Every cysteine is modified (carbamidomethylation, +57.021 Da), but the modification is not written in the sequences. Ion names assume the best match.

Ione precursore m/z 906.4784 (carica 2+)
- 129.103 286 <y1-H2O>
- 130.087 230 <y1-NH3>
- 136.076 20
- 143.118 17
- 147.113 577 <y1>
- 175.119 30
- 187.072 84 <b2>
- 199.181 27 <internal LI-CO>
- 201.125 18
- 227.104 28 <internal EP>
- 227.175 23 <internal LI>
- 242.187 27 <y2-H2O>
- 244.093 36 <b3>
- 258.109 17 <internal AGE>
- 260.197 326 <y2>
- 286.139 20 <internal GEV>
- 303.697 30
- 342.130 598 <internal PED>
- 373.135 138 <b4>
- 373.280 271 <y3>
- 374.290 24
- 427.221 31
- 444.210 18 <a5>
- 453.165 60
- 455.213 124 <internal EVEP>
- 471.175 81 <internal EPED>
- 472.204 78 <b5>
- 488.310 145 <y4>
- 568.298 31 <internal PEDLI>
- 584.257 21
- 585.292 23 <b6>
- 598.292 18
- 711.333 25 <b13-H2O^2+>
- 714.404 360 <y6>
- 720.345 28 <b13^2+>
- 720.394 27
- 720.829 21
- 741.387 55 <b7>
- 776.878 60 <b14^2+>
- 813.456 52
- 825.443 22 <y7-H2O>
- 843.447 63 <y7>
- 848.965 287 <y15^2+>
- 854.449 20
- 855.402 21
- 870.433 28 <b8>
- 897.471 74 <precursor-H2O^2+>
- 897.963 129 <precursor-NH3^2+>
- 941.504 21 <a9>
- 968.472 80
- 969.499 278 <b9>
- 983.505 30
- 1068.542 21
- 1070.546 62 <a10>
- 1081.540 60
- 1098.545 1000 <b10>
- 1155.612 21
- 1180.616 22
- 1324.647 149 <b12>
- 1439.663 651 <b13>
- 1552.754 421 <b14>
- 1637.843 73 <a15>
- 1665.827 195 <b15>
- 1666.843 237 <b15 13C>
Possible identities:
1. DAGEVLREVEPEDLIK [0.99]
Modifications: none | Formula: C78H130N20O29 | Precursor mass error: +6.1 ppm | Share of listed intensity explained: 92% | Bond coverage: 14 of 15 | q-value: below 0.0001 | Observed mass: 1810.942 Da

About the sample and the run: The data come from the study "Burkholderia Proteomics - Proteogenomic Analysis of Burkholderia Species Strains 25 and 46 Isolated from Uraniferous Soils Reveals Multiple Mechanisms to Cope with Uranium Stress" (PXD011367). Source species: Burkholderia sp. H5.7(2011). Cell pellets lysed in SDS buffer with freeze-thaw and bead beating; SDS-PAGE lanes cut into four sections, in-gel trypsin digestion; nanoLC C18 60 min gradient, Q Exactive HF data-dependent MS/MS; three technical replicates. Experimental condition: strain: SRS-46; genome: SAMN08567954; material: cells; treatment: untreated (no uranium); dose: 0 µM uranium; time: 1 day; medium: 4 M medium with 0.04% yeast extract. The peptides come from proteins digested with trypsin.